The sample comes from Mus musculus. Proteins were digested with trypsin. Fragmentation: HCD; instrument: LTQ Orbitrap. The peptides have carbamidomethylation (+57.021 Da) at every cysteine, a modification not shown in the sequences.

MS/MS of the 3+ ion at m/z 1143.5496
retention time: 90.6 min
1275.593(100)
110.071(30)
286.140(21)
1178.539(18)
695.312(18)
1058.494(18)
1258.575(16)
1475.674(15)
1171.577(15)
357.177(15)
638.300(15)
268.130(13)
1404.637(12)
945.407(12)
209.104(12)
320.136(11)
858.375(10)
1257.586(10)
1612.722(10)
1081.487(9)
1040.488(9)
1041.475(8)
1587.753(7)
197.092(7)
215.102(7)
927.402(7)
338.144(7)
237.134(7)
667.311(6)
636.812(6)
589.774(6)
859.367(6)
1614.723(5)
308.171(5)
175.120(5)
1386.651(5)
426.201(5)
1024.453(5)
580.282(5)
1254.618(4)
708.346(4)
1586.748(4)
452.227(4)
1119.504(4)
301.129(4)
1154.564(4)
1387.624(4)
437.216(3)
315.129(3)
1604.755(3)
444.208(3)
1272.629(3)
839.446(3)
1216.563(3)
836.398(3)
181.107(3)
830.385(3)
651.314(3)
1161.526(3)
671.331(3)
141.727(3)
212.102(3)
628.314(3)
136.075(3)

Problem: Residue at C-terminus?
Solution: That is arginine (R).

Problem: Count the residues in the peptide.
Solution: Its length is 34 residues.

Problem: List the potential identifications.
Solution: [Acetyl]-ATAASNHYSLLTSSASIVHAEPPGGMQQGAGGYR
Certainty: 99%

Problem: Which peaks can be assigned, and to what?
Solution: 110.07 is imm. H, 136.08 is imm. Y, 175.12 is y1, 181.11 is int(HA-28), 197.09 is b2-18, 209.10 is int(HA), 212.10 is int(PGG), 215.10 is b2, 237.13 is int(VH), 268.13 is b3-18, 286.14 is b3, 301.13 is int(HY), 308.17 is int(VHA), 320.14 is int(HAE-18), 338.14 is int(HAE), 357.18 is b4, 426.20 is b5-18, 437.22 is int(VHAE), 444.21 is b5, 452.23 is y4, 580.28 is y6, 589.77 is y12^2, 636.81 is b12^2, 638.30 is y13^2, 671.33 is b13-18^2, 695.31 is b7, 708.35 is y7, 830.39 is a8, 836.40 is y8, 858.38 is b8, 927.40 is b9-18, 945.41 is b9, 1040.49 is b10-18, 1041.48 is b10-17, 1058.49 is b10, 1081.49 is y11, 1171.58 is b11, 1178.54 is y12, 1254.62 is b12-18, 1258.58 is y13-17, 1272.63 is b12, 1275.59 is y13, 1404.64 is y14, 1475.67 is y15, 1586.75 is b16-18, 1587.75 is b16-18 iso1, 1604.76 is b16, 1612.72 is y16

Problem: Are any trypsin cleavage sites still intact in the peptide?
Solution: No missed cleavages.

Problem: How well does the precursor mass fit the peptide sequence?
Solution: Calculated m/z 1143.5478 implies an error of +1.6 ppm.